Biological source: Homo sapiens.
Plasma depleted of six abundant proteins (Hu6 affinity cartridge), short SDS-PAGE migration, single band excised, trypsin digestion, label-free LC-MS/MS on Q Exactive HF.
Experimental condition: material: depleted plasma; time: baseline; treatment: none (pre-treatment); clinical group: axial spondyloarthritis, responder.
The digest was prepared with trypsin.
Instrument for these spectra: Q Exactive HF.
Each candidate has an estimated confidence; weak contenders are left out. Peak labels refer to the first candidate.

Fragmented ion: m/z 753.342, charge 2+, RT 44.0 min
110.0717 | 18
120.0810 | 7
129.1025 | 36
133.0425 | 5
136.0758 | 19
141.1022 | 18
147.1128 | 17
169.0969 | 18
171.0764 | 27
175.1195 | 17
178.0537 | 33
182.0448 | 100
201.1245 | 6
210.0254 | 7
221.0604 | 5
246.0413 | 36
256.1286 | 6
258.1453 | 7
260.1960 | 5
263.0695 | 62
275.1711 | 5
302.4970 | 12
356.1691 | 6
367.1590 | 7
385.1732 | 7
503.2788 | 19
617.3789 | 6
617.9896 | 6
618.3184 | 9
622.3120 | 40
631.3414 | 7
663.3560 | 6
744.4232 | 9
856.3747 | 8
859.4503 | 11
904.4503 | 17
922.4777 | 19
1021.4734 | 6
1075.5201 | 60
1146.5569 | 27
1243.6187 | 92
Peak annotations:
ion	m/z
y(1) +K	147.1128
y(2) +Q	275.1711
y(4) +DL	503.2788
y(5) +Q	631.3414
y(6) +L	744.4232
y(7) +D	859.4503
y(9) +SE	1075.5201
y(10) +A	1146.5569
y(11) +P	1243.6187
y(11)++	622.3120
b(2) +DM(ox)	263.0695
y(1)-H2O	129.1025
y(2)-NH3	258.1453
b(4)-CH4SO	367.1590
int. PA-CO	141.1022
int. PA	169.0969
int. PAS	256.1286
int. PASE	385.1732
Match: DM(ox)PASEDLQDLQK
Est. probability: 0.99
Calculated mass: 1504.6715 Da | Share of listed intensity explained: 54% | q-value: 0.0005 | Protein: Selenoprotein P (SELENOP, P49908) | Location: 262-274 | Organism: Homo sapiens | Residues whose order the peaks leave open: D1-M2, S5-E6, D10-L11